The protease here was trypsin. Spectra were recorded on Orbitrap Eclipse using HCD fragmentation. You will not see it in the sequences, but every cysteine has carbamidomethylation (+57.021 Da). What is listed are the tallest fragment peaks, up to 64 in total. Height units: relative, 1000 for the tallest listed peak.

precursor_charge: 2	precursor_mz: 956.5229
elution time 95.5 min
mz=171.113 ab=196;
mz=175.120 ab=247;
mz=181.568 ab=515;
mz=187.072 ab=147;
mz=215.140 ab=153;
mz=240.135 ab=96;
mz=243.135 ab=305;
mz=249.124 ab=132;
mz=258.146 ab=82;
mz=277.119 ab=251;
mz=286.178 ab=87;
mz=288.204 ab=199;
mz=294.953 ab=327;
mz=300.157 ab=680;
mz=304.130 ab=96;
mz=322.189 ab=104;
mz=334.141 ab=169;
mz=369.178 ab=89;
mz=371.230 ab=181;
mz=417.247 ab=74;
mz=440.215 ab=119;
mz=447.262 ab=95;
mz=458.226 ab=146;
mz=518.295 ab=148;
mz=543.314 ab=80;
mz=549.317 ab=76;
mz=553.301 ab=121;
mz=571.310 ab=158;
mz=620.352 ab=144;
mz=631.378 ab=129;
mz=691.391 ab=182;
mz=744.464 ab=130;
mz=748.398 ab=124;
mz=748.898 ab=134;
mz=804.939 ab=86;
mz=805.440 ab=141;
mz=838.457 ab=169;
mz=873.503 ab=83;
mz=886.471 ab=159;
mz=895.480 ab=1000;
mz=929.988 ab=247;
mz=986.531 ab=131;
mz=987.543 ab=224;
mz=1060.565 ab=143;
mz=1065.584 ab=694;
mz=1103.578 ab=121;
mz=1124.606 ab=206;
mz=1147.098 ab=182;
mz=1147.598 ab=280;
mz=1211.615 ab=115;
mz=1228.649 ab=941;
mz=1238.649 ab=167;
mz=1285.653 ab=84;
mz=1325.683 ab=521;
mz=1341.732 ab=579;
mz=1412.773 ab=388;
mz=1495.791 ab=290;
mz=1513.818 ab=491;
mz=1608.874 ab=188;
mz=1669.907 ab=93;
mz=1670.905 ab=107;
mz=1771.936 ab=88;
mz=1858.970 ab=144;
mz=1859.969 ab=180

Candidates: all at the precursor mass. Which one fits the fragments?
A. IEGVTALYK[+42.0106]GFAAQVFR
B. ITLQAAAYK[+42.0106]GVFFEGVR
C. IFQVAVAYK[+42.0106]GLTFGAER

Select A (IEGVTALYK[+42.0106]GFAAQVFR). Matched b and y ions per candidate: 16 for A, 2 for B and 3 for C.

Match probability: 99%
Fragment annotation: 175.120 y(1), 322.189 y(2), 549.317 y(4), 620.352 y(5), 691.391 y(6), 838.457 y(7), 895.480 y(8), 1065.584 y(9), 1228.649 y(10), 1341.732 y(11), 1412.773 y(12), 1513.818 y(13), 1669.907 y(15), 243.135 b(2), 300.157 b(3), 571.310 b(6), 1211.615 y(10)-NH3, 748.898 y(13)-NH3++, 553.301 b(6)-H2O, 215.140 a(2), 543.314 a(6), 187.072 int(EG), 240.135 int(GVT-H2O), 258.146 int(GVT), 286.178 int(TAL), 447.262 int(LYK[+42.0106]), 518.295 int(ALYK[+42.0106]), 1670.905 y(15) isotope